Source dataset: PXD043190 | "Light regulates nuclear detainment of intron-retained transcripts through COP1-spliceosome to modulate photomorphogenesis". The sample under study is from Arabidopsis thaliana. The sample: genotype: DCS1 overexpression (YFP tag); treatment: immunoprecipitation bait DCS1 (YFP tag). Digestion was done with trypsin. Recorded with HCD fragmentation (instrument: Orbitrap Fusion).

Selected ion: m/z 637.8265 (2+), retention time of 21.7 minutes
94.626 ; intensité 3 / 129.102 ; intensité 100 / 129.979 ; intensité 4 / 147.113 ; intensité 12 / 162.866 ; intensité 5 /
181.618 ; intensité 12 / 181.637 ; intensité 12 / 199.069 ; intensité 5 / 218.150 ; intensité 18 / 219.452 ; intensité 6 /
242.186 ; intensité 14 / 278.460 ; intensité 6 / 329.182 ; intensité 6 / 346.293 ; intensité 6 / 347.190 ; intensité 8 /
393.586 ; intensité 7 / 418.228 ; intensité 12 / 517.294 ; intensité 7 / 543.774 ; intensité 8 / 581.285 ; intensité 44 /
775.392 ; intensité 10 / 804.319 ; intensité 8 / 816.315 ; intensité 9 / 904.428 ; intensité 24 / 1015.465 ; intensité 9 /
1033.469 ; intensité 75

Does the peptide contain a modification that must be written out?
No modification to report.

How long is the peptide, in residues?
11 residues.

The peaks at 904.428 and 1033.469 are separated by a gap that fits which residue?
The residue matching the gap of 129.041 is glutamate (E), residue mass 129.043.

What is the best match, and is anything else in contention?
LKEEEEVAEAK
Confidence: very high, 99%
Competing matches: none close

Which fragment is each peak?
129.102 is y1-H2O, 147.113 is y1, 218.150 is y2, 242.186 is b2, 329.182 is y3-H2O, 347.190 is y3, 418.228 is y4, 517.294 is y5, 581.285 is y10^2+, 775.392 is y7, 904.428 is y8, 1015.465 is y9-H2O, 1033.469 is y9

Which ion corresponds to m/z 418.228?
The ion at m/z 418.228 is y4, corresponding to the last 4 residues (AEAK), charge 1+.

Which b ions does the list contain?
b2.